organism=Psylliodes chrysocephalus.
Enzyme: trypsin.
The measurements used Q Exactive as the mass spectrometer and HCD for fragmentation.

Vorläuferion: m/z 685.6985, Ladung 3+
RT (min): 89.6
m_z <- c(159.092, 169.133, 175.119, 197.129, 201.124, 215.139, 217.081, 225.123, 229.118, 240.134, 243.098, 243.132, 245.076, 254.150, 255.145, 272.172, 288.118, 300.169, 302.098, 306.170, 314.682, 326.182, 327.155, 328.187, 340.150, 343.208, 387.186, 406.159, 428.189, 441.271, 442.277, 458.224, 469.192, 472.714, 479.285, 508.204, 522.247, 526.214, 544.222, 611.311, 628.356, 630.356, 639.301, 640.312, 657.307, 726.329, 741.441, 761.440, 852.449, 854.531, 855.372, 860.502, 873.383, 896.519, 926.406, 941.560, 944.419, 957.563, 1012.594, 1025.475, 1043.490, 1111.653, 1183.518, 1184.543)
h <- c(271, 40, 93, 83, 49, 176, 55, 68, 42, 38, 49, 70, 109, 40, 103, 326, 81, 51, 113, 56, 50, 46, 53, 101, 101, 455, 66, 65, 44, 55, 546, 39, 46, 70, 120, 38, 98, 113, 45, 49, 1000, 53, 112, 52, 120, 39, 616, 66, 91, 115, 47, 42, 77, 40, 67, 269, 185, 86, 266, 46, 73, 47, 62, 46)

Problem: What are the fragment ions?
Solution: 175.119 y(1), 272.172 y(2), 343.208 y(3), 442.277 y(4), 628.356 y(5), 314.682 y(5)²⁺, 741.441 y(6), 854.531 y(7), 941.560 y(8), 1012.594 y(9), 1111.653 y(10), 243.132 b(2), 544.222 b(5), 657.307 b(6), 873.383 b(8), 944.419 b(9), 1043.490 b(10), 255.145 y(2)-NH3, 326.182 y(3)-NH3, 306.170 y(5)-NH3²⁺, 225.123 b(2)-H2O, 340.150 b(3)-H2O, 469.192 b(4)-H2O, 526.214 b(5)-H2O, 639.301 b(6)-H2O, 726.329 b(7)-H2O, 855.372 b(8)-H2O, 926.406 b(9)-H2O, 1025.475 b(10)-H2O, 215.139 a(2), 201.124 internal-IS, 217.081 internal-SE, 229.118 internal-LD, 245.076 internal-DE, 288.118 internal-SEA, 300.169 internal-IW, 302.098 internal-DEG, 387.186 internal-EGIS, 159.092 imm(W)

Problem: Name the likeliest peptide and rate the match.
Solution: ELDEGISEAVASLIWVAPR
Est. probability: 0.99

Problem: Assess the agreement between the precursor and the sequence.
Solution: Using the theoretical m/z of 685.6967, one obtains an error of +2.6 ppm.

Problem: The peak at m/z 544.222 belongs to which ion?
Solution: The ion b(5) accounts for m/z 544.222: the first 5 residues (ELDEG), charge 1+.